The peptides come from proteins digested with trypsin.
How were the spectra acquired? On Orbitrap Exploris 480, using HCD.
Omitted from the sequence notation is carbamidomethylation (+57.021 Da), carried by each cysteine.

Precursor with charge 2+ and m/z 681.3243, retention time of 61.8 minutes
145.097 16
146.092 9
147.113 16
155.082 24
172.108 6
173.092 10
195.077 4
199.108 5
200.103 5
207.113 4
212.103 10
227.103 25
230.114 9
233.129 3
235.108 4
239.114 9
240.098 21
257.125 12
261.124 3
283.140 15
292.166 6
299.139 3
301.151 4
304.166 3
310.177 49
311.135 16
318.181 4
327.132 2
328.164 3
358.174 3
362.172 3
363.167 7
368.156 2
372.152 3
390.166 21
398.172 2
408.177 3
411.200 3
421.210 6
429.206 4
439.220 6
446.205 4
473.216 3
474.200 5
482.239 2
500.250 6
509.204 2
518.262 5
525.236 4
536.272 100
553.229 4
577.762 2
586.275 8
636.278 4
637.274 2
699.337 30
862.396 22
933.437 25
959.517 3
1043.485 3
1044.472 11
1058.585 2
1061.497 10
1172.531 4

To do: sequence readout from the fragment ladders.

Taking the precursor at m/z 681.3243 with its charge of 2+, we get a neutral mass of 1360.634 Da.

The y ions, taken from the C-terminus, build up from water plus a proton (19.018):
y1 147.113: +128.095 = K
y2 310.177: +163.064 = Y
y3 439.220: +129.043 = E
y4 536.272: +97.052 = P
y5 699.337: +163.065 = Y
y6 862.396: +163.059 = Y
y7 933.437: +71.041 = A
y8 1061.497: +128.060 = Q
What remains between the final y ion and the whole peptide (MH+)? 300.14 = unidentified residues

b series from the N-terminal end, starting value H+ (1.007):
b2 173.092: +172.085 = a mass that would fit A + T
b3 301.151: +128.059 = Q
b4 429.206: +128.055 = Q
b5 500.250: +71.044 = A

The steps fix [gap 172.085]QQAYYPEYK, where a mass stands for residues that they leave open.

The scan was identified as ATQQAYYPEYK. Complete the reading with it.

The gap of 172.085 is AT, calculated 172.085.
Calculated mass 1360.630 Da; observed 1360.634 Da.

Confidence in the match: 0.99
Fragment annotation:
ion	m/z
a2	145.097
y1	147.113
b2-18	155.082
internal-QA-28	172.108
b2	173.092
internal-PE-28	199.108
internal-QA	200.103
internal-AY-28	207.113
internal-TQ-18	212.103
internal-PE	227.103
internal-TQ	230.114
internal-YP-28	233.129
internal-AY	235.108
internal-QQ	257.125
internal-YP	261.124
b3-18	283.140
y2-18	292.166
internal-YY-28	299.139
b3	301.151
y2	310.177
internal-YY	327.132
internal-QQA	328.164
internal-TQQ	358.174
internal-QAY	363.167
internal-YPE	390.166
internal-AYY	398.172
b4-18	411.200
y3-18	421.210
b4	429.206
y3	439.220
b5-18	482.239
b5	500.250
y4-18	518.262
y4	536.272
internal-YYPE	553.229
y9-18^2	586.275
y5	699.337
y6	862.396
y7	933.437
y8-18	1043.485
y8-17	1044.472
y8	1061.497
y9-17	1172.531